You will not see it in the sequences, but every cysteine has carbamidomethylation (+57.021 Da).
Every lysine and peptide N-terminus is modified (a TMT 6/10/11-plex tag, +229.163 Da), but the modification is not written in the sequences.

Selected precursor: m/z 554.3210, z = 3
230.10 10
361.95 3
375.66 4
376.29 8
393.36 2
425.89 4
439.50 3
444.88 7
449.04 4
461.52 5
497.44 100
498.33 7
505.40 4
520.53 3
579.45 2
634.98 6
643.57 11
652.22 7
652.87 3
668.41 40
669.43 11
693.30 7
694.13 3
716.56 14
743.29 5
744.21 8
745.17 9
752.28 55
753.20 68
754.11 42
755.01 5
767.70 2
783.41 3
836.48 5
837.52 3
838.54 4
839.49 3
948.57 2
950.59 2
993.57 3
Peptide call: YKQDYEK
How sure: 98%
Molecular formula: C68[13C]12H124N13[15N]3O21
Precursor error: -1.7 ppm
Explained intensity: 37%
Fragment ions:
376.29  y1
505.40  y2
668.41  y3
783.41  y4
393.36  b1
993.57  b4
497.44  b4^2+
643.57  b6^2+
669.43  y3 iso1

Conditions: The sample under study is from Mus musculus. Sample details: strain: C57BL/6 background; material: tibialis anterior muscle; health: mixed: healthy and Duchenne muscular dystrophy models; time: 16 weeks of age; multiplexed genotypes: wild type, mdx, mdx52 (3 mice each). Proteins were digested with trypsin. MS2 spectra: CID, acquired on Q Exactive. Fragments were measured at unit resolution, so match them within 0.5 m/z.